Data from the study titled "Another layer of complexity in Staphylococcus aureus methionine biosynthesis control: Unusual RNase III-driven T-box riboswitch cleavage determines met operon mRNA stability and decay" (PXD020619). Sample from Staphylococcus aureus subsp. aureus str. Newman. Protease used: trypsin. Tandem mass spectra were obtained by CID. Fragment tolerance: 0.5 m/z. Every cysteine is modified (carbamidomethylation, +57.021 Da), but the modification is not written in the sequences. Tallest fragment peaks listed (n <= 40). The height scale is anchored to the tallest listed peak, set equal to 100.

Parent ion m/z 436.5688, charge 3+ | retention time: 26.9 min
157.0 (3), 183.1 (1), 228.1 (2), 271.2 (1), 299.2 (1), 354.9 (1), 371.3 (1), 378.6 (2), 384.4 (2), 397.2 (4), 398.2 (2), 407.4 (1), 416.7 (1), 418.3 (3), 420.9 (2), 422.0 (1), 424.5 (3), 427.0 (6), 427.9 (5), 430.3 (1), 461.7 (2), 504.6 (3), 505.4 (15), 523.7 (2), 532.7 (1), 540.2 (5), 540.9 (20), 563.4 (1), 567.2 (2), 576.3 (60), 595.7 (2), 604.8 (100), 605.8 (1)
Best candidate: VGAASETELK[+8.0142]ER[+10.0083], 0.99
Modifications: a heavy SILAC label on K10 and a heavy SILAC label on R12 | Molecular formula: C41[13C]12H92N10[15N]6O21 | Error: -0.1 ppm | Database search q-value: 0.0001 | From protein: Chaperonin GroEL (groEL, A6QIM7) | Position in protein: 379-390 | Species: Staphylococcus aureus
Peak labels:
b2 157.0
b3 228.1
y6 2+ 397.2
y8 2+ 505.4
y9 2+ 540.9
y10 2+ 576.3
y11 2+ 604.8